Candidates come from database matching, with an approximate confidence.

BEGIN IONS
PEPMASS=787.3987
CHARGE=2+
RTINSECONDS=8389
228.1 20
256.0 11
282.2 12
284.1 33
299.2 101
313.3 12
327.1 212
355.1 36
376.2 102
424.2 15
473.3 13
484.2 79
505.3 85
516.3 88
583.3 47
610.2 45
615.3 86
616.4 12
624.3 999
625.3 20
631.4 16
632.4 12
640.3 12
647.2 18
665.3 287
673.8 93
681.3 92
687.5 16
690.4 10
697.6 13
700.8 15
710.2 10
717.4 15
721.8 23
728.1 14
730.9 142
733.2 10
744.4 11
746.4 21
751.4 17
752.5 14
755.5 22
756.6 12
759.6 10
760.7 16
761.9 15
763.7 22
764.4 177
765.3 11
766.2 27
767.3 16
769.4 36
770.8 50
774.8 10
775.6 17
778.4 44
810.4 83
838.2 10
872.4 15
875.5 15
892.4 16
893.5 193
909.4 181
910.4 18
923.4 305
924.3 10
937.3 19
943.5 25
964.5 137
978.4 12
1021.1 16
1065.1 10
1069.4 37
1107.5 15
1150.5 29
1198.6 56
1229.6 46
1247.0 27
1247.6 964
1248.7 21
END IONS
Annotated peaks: y8 2+ = 624.3, y8 = 1247.6, y3 = 665.3, b3 = 327.1, y5 = 893.5, b8 = 909.4, y4 = 764.4, y10 2+ = 730.9, y6 = 964.5, y1 = 376.2, a3 = 299.2, y9 2+ = 673.8, b6 = 681.3, y8-H2O 2+ = 615.3, y2 = 505.3, b7 = 810.4, b10 = 1198.6, y8-H2O = 1229.6, b5 = 610.2, p-H2O 2+ = 778.4, b9 = 1069.4, y7 = 1150.5, y8 M+1 = 1248.7, y4-H2O = 746.4, b2 = 228.1, b8 M+1 = 910.4, y4 M+1 = 765.3
Best hit: [Acetyl]-ANVPWAEVC[Carbamidomethyl]EK[TMT6plex] (prob. 99%)
Chemical formula: C67[13C]4H109N16[15N]O21S; Theoretical neutral mass: 1572.7809 Da; Precursor error: +1.2 ppm; Bonds covered: 10 of 10; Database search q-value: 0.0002; Protein's organism: Homo sapiens; Order not shown by the fragments: none

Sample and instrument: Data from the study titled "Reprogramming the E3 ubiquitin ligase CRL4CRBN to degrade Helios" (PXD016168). The sample was obtained from Homo sapiens. Sample details: run type: fraction series; strain: Jurkat; material: cells; health: T-cell acute lymphoblastic leukemia cell line; time: 4 hours; tmt channels: vehicle (DMSO) x3, ALV1 1 µM, ALV2 1 µM; fraction: 5. The proteins were cleaved with trypsin. Note that the data were acquired on Orbitrap Fusion Lumos with CID fragmentation. Fragment tolerance: 0.5 m/z.